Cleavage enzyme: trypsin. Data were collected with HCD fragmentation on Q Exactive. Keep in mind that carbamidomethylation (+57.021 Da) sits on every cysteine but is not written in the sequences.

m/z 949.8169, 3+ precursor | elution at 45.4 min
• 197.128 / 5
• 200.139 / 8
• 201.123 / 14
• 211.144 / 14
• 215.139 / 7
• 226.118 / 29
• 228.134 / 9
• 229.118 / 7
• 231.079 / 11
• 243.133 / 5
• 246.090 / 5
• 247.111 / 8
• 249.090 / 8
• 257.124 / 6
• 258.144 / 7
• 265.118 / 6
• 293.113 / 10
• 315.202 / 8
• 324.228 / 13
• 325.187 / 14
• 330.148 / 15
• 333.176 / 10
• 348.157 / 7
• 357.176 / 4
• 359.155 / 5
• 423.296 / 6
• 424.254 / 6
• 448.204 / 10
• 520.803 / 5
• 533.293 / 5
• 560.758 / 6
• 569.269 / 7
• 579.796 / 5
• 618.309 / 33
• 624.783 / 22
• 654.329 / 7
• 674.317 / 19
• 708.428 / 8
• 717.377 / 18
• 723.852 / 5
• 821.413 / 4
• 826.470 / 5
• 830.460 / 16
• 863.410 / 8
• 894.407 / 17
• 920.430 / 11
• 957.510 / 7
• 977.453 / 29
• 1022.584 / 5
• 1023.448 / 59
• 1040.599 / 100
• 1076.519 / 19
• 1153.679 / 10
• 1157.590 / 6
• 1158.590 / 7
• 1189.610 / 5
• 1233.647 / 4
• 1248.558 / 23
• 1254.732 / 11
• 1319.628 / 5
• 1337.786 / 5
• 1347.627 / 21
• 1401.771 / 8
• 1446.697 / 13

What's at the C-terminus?
K = lysine.

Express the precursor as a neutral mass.
That works out to 2846.429 Da: (m/z − 1.00728) × 3.

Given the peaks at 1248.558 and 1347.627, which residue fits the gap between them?
The gap equals 99.069 and corresponds to valine (V), which has a residue mass of 99.068.

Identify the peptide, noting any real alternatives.
DLQQSHGQEPQVVM[Oxidation]TLPLLVGLDGEK
Confidence: probable, 90%

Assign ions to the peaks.
333.176 (y3+), 448.204 (y4+), 618.309 (y6+), 717.377 (y7+), 830.460 (y8+), 1040.599 (y10+), 520.803 (y10++), 1153.679 (y11+), 1254.732 (y12+), 1401.771 (y13+), 229.118 (b2+), 357.176 (b3+), 894.407 (b8+), 1023.448 (b9+), 560.758 (b10++), 1248.558 (b11+), 624.783 (b11++), 1347.627 (b12+), 674.317 (b12++), 1446.697 (b13+), 723.852 (b13++), 258.144 (y2-H2O+), 1022.584 (y10-H2O+), 201.123 (a2+), 1319.628 (a12+), 197.128 (internal TL-H2O), 200.139 (internal QV-CO), 211.144 (internal LP), 215.139 (internal TL), 226.118 (internal PQ), 228.134 (internal QV), 231.079 (internal M[Oxidation]T-H2O), 247.111 (internal VM[Oxidation]), 249.090 (internal M[Oxidation]T), 257.124 (internal QQ), 324.228 (internal LPL), 325.187 (internal PQV), 330.148 (internal VM[Oxidation]T-H2O), 348.157 (internal VM[Oxidation]T), 423.296 (internal PLLV), 424.254 (internal PQVV)

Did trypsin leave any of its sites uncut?
No.

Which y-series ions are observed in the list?
y3, y4, y6, y7, y8, y10, y11, y12 and y13.